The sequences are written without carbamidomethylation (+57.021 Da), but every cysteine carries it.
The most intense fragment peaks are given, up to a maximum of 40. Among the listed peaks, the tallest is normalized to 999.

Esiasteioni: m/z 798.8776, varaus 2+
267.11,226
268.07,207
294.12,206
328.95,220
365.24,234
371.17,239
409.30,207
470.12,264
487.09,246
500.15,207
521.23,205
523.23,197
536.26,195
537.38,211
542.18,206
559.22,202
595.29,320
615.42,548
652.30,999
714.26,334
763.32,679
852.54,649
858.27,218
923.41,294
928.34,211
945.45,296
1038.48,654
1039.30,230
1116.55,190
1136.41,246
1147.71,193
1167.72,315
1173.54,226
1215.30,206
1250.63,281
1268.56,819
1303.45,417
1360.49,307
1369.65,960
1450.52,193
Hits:
1. NLTTEDAAEGTEAFK 99%
Modified residues: none; Bonds covered: 11 of 14; Order taken from the database: N1-L2, A8-E9, T11-E12
Fragment ions:
y2	294.12
y3	365.24
b5-NH3	542.18
b5	559.22
y5	595.29
y6	652.30
y8	852.54
y9	923.41
b9-NH3	928.34
b9	945.45
y10	1038.48
y10 iso1	1039.30
y11	1167.72
y12-H2O	1250.63
y12	1268.56
b13	1303.45
y13	1369.65
b14	1450.52

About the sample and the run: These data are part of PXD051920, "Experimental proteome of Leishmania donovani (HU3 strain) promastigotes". organism=Leishmania donovani. The sample: strain: HU3; material: promastigote cells; time: mid-logarithmic growth phase; medium: RPMI with 10% fetal bovine serum and hemin. Digest: trypsin. These spectra were measured on LTQ Orbitrap Velos. Expect fragment mass errors of up to 0.5 m/z.